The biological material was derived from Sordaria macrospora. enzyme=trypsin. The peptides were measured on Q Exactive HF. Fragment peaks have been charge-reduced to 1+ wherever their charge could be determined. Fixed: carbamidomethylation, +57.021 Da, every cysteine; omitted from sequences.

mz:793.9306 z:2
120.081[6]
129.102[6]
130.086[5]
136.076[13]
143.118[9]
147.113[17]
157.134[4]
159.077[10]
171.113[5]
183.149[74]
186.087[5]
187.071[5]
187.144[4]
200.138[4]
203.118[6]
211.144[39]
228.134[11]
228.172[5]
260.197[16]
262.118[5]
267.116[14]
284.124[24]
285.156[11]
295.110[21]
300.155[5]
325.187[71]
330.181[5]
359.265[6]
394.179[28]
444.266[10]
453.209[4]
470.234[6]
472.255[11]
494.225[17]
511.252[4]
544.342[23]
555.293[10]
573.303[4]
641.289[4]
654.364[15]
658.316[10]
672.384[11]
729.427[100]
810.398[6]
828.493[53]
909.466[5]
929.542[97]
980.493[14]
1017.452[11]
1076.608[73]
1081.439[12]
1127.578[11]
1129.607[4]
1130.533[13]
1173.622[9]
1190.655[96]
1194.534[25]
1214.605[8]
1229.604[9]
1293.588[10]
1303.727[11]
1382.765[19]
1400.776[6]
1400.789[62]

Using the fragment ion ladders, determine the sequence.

The precursor appears at m/z 793.9306 with charge 2+; its neutral mass is 1585.847 Da.

y ladder as read from the C-terminus, with water plus a proton (19.018) as the base:
y1 147.113: +128.095 = K
y2 260.197: +113.084 = L/I
y3 359.265: +99.068 = V
y5 544.342: +185.077 = maybe A + N, or G + Q; order not shown
y7 729.427: +185.085 = maybe A + N, or G + Q; order not shown
y8 828.493: +99.066 = V
y9 929.542: +101.049 = T
y10 1076.608: +147.066 = F
y11 1190.655: +114.047 = N
y12 1303.727: +113.072 = L/I
y13 1400.789: +97.062 = P
Taking the last y ion from MH+ leaves 186.06 = maybe W, or A + D, or E + G; order not shown

b ladder as read from the N-terminus, with a proton (1.007) as the base:
b(n) 187.071: +186.064 = maybe W, or A + D, or E + G; order not shown
b(n) 284.124: +97.053 = P
b(n) 511.252: +227.128 = maybe A + R, or L/I + N, or Q + V; order not shown
b(n) 658.316: +147.064 = F

Putting the steps together: <gap 186.064>PLNFTV<gap 185.085><gap 185.077>VLK. This is not a full sequence. Leu and Ile weigh the same, so both are written L.

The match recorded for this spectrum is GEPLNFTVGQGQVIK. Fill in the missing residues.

GE weighs 186.064, for the gap of 186.064.
GQ weighs 185.080, for the gap of 185.085.
GQ weighs 185.080, for the gap of 185.077.
Whole peptide: calculated 1585.846 Da, measured 1585.847.

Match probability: 0.99
Fragment matches: 729.427: y7; 929.542: y9; 1190.655: y11; 183.149: int(PL-CO); 1076.608: y10; 325.187: int(PLN); 1400.789: y13; 828.493: y8; 211.144: int(PL); 284.124: b3; 544.342: y5; 1382.765: y13-H2O; 494.225: b5-NH3; 147.113: y1; 260.197: y2; 285.156: int(VGQ); 472.255: int(PLNF); 1303.727: y12; 228.134: int(LN); 159.077: a2; 658.316: b6; 1173.622: y11-NH3; 359.265: y3; 120.081: Imm-F; 129.102: y1-H2O; 262.118: int(NF); 186.087: int(GQ); 187.071: b2; 130.086: y1-NH3; 511.252: b5; 573.303: int(PLNFT); 200.138: int(LN-CO); 641.289: b6-NH3